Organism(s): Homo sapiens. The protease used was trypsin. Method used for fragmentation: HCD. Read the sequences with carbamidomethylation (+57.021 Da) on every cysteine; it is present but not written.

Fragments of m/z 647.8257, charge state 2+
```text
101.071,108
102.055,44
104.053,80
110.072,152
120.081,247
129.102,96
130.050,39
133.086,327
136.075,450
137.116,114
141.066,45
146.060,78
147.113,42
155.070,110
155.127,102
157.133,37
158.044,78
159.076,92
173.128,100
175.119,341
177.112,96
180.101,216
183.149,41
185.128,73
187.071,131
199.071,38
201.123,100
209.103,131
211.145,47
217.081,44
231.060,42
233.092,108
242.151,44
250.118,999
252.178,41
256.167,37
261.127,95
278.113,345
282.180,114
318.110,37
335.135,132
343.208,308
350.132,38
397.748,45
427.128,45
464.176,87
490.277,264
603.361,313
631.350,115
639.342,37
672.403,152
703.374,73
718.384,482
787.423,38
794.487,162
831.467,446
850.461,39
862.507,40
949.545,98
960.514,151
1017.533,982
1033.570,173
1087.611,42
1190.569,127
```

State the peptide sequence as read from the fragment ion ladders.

The uncharged mass of the precursor at m/z 647.8257 (2+) is 1293.637 Da.

y ions in order from the C-terminus, measured from water plus a proton (19.018):
y1 175.119: +156.101 = R
y3 343.208: +168.089 = a gap that fits A + P (order open)
y4 490.277: +147.069 = F
y5 603.361: +113.084 = L/I
y6 718.384: +115.023 = D
y7 831.467: +113.083 = L/I
y8 960.514: +129.047 = a mass that would fit E
y9 1017.533: +57.019 = G
Mass difference, last y ion to MH+: 277.11 = a gap that fits N + Y (order open)

b-ion series, N-terminus onward, starting at 1.007 (a proton):
b2 278.113: +277.106 = a gap that fits N + Y (order open)
b3 335.135: +57.022 = G
b4 464.176: +129.041 = a mass that would fit E

Together the steps give <gap 277.106>G<gap 129.041>LDLF<gap 168.089>R, with each open stretch written as its mass. Mass does not tell L from I, so L stands for either.

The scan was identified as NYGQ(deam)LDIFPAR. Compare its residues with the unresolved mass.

Gap 277.106 -> NY (277.106)
Gap 129.041 -> Q(deam) (129.043)
Gap 168.089 -> PA (168.090)
Peptide mass: 1293.635 Da (calculated).

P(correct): 0.99
Peak labels:
- imm F, 120.08
- imm Y, 136.08
- GQ(deam)-CO internal, 159.08
- y1, 175.12
- GQ(deam) internal, 187.07
- a2, 250.12
- b2, 278.11
- b3-NH3, 318.11
- b3, 335.14
- y3, 343.21
- YGQ(deam) internal, 350.13
- b4, 464.18
- y4, 490.28
- y5, 603.36
- y6, 718.38
- y7, 831.47
- y8, 960.51
- y9, 1017.53